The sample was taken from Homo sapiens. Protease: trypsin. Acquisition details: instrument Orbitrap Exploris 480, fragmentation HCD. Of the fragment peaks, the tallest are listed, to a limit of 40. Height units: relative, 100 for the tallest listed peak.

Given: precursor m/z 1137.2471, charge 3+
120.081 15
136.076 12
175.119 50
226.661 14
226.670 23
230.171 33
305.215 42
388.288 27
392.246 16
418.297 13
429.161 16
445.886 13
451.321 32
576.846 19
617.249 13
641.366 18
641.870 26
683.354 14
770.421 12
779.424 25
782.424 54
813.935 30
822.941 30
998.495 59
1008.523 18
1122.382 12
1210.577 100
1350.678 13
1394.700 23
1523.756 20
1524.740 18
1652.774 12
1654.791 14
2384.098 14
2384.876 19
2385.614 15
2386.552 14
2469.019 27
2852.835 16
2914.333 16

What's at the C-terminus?
That is arginine (R).

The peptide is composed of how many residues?
Residue count: 24.

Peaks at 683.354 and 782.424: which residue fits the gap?
A gap of 99.070 fits valine (V), residue mass 99.068.

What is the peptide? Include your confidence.
(+304.21)-GTK(+304.21)QEEFESIEEALPDTDVLYMTR (confidence 99%)

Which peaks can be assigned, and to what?
  175.119 y1+
  683.354 y5+
  782.424 y6+
  998.495 y8+
  1210.577 y10+
  1394.700 y12+
  1652.774 y14+
  576.846 b5++
  641.366 b6++
  779.424 b8++
  822.941 b9++
  1008.523 b12++
  770.421 b8-H2O++
  813.935 b9-H2O++
  429.161 int PDTD
  120.081 imm(F)
  136.076 imm(Y)
  305.215 cleaved tag
  641.870 b6++ iso1